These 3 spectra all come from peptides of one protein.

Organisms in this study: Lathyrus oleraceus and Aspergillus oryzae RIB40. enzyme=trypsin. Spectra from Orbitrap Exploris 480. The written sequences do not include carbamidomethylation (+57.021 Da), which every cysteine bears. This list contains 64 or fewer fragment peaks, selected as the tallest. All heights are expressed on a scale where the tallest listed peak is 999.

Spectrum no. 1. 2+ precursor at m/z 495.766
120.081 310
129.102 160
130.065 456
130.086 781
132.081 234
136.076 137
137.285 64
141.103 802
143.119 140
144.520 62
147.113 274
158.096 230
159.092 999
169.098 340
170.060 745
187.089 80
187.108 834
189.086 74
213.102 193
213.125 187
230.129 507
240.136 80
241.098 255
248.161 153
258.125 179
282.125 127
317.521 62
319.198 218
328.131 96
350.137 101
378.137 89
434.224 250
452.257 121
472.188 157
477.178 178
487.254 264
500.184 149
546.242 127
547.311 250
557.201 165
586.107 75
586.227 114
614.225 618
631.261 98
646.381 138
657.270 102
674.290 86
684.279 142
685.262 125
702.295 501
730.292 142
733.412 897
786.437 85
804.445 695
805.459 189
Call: WASVIDATK
Assignment confidence: near certain, 99%
Matched peaks:
129.10 y1-18
130.09 y1-17
147.11 y1
159.09 Imm-W
230.13 a2
248.16 y2
258.13 b2
319.20 y3
434.22 y4
487.25 precursor-17^2+
547.31 y5
646.38 y6
733.41 y7
786.44 y8-18
804.45 y8

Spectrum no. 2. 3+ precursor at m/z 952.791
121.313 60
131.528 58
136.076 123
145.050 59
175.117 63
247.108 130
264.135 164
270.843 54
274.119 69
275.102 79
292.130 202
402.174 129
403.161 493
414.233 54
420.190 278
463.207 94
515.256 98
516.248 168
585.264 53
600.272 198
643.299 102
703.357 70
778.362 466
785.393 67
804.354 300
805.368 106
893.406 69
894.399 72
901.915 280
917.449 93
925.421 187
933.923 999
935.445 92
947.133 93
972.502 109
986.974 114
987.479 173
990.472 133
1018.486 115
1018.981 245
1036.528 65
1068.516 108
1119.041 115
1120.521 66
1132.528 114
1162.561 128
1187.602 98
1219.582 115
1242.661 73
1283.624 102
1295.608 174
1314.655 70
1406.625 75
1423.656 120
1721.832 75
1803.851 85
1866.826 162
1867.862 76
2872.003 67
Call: QYQLSTVGLPAM[Oxidation]QQYNTLGFHQCR
Assignment confidence: near certain, 99%
Matched peaks:
136.08 Imm-Y
175.12 y1
264.14 a2
274.12 b2-18
275.10 b2-17
292.13 b2
402.17 b3-18
403.16 b3-17
420.19 b3
463.21 y3
515.26 b4-18
516.25 b4-17
600.27 y4
804.35 y6
917.45 y7
925.42 y15-17^2+
933.92 y15^2+
972.50 b9-18
986.97 y17-64^2+
987.48 y17-64^2+ isotope
990.47 y16^2+
1018.49 y8
1018.98 y17^2+
1068.52 y18^2+
1119.04 y19^2+
1132.53 y9
1162.56 y20^2+
1295.61 y10
1406.63 y11-17
1423.66 y11
1866.83 y15

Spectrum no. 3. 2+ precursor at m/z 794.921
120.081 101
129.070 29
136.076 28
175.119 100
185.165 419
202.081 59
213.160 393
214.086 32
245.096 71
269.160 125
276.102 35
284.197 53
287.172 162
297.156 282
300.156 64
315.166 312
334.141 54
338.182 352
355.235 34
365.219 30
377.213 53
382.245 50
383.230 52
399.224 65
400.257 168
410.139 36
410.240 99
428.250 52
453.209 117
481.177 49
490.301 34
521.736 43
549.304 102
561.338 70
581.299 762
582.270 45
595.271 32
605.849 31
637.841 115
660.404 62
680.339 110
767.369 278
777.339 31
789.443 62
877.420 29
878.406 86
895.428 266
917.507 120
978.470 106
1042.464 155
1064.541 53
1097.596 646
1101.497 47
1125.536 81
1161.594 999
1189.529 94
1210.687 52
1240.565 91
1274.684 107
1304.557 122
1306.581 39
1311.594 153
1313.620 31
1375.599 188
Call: GGSILPM[Oxidation]QEVALTTR
Assignment confidence: near certain, 99%
Matched peaks:
175.12 y1
202.08 b3
287.17 a4
297.16 b4-18
300.16 int EVA
315.17 b4
377.21 y3
400.26 a5
410.24 b5-18
428.25 b5
490.30 y4
549.30 y10-64^2+
561.34 y5
581.30 y10^2+
637.84 y11^2+
660.40 y6
789.44 y7
917.51 y8
1064.54 y9
1097.60 y10-64
1161.59 y10
1210.69 y11-64
1274.68 y11
Likely interfering peptide: VLADFM[Oxidation]QSVQDYR (2+, m/z 794.38): b2 213.16, b3 284.20, y2 338.18, b4 399.22, y3 453.21, y5 680.34, y6 767.37, y7 895.43, y8 1042.46, y9 1189.53, y10 1304.56, y11 1375.60

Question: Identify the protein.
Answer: Alpha-glucosidase (agdA, Q12558, Aspergillus oryzae).

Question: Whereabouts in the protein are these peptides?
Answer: QYQLSTVGLPAMQQYNTLGFHQCR (321-344), WASVIDATK (731-739), GGSILPMQEVALTTR (851-865).

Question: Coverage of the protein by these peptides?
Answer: Residue count: 48 covered of 985 total (5%).